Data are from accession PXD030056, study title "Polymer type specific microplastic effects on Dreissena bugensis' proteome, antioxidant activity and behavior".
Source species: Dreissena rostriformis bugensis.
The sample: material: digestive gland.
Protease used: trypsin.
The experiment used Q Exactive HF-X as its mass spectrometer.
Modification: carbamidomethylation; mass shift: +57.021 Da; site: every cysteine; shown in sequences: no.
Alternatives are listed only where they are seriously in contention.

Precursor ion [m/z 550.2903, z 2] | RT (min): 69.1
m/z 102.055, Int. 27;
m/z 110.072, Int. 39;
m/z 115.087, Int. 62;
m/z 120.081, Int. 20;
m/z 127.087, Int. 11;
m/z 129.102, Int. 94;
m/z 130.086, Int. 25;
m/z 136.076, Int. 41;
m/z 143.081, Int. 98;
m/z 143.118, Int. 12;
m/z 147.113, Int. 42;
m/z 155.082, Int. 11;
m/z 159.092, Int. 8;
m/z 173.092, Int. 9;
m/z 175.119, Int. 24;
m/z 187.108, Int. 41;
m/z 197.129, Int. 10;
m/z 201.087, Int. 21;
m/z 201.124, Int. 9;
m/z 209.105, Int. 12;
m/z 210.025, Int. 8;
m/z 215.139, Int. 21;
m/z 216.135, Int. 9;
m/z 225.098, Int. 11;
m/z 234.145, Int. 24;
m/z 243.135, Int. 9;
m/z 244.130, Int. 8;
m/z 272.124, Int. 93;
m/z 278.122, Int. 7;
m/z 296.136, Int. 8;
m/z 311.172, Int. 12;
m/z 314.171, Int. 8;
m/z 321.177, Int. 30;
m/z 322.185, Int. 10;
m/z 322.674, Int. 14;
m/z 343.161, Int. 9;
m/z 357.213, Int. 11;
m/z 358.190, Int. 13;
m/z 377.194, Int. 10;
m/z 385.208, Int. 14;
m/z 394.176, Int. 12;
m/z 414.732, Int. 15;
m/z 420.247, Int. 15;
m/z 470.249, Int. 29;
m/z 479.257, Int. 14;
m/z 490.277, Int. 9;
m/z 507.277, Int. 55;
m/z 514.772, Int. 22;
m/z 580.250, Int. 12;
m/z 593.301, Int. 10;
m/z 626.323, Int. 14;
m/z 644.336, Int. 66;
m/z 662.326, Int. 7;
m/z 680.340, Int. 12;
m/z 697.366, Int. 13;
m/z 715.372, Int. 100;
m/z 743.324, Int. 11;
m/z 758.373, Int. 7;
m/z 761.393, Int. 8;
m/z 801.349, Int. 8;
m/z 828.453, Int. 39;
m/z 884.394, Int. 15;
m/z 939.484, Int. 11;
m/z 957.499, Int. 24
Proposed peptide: AAEIAHSVSSK
Assignment confidence: high
Other possibilities: -
Modifications: none
Formula: C46H78N14O17
Precursor mass error: -0.8 ppm
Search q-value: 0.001
Source protein: 60S ribosomal protein L32 (DPMN_000925, A0A9D4MJ77)
Residues: 96-106
Neutral mass: 1098.566 Da
Specificity: one end was not made by the enzyme
Residues the ladder does not order: none
Fragment assignments: 147.113 [y1] | 234.145 [y2] | 321.177 [y3] | 420.247 [y4] | 507.277 [y5] | 644.336 [y6] | 322.674 [y6²⁺] | 715.372 [y7] | 358.190 [y7²⁺] | 828.453 [y8] | 414.732 [y8²⁺] | 957.499 [y9] | 479.257 [y9²⁺] | 514.772 [y10²⁺] | 143.081 [b2] | 272.124 [b3] | 385.208 [b4] | 593.301 [b6] | 680.340 [b7] | 129.102 [y1-H2O] | 130.086 [y1-NH3] | 216.135 [y2-H2O] | 626.323 [y6-H2O] | 697.366 [y7-H2O] | 939.484 [y9-H2O] | 470.249 [y9-H2O²⁺] | 662.326 [b7-H2O] | 761.393 [b8-H2O] | 115.087 [a2] | 244.130 [a3] | 357.213 [a4] | 173.092 [internal AE-CO] | 187.108 [internal SV] | 201.087 [internal AE] | 209.105 [internal AH] | 215.139 [internal EI-CO] | 225.098 [internal HS] | 243.135 [internal EI] | 296.136 [internal AHS] | 314.171 [internal AEI] | 322.185 [internal IAH] | 102.055 [immonium E] | 110.072 [immonium H]